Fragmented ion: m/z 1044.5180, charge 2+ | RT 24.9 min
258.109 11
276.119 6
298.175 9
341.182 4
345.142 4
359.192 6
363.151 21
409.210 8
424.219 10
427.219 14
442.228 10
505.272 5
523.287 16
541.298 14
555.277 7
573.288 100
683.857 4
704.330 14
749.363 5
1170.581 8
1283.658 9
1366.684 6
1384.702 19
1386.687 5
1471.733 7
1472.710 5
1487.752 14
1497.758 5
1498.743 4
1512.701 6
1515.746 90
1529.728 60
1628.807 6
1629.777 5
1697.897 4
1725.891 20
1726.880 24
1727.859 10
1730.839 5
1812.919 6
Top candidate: GTVTTVPNREDLTMPISEQ
Conf.: 99%
Could also be: nothing close
Molecular formula: C87H146N24O33S; Theoretical neutral mass: 2087.0205 Da; Precursor mass error: +0.5 ppm; Intensity explained: 84%; Bond coverage: 9 of 18; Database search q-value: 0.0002; From protein: Small ribosomal subunit protein uS4A (rpsD1, Q1D749); Residues: 182-200; Taxon: Myxococcus xanthus; Observed mass: 2087.021 Da; Peptide ends: one end was not made by the enzyme
Fragment matches:
258.109 11 y2-H2O
276.119 6 y2
298.175 9 int TVP
341.182 4 b4-H2O
345.142 4 y3-H2O
359.192 6 b4
363.151 21 y3
409.210 8 ?
424.219 10 ?
427.219 14 int PISE
442.228 10 b5-H2O
505.272 5 ?
523.287 16 ?
541.298 14 b6-H2O
555.277 7 y5-H2O
573.288 100 y5
683.857 4 b13-H2O 2+
704.330 14 y6
749.363 5 ?
1170.581 8 b11
1283.658 9 b12
1366.684 6 ?
1384.702 19 b13
1386.687 5 ?
1471.733 7 ?
1472.710 5 ?
1487.752 14 a14
1497.758 5 ?
1498.743 4 ?
1512.701 6 y13-NH3
1515.746 90 b14
1529.728 60 y13
1628.807 6 y14
1629.777 5 ?
1697.897 4 a16
1725.891 20 b16
1726.880 24 b16 isotope
1727.859 10 ?
1730.839 5 ?
1812.919 6 b17

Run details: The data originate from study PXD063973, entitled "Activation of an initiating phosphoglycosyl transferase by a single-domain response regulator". The sample under study is from Myxococcus xanthus DK 1622. Sample details: strain: DK1622 background; material: cells. The sample was digested using trypsin. Note that the data were acquired on Orbitrap Exploris 480 with HCD fragmentation.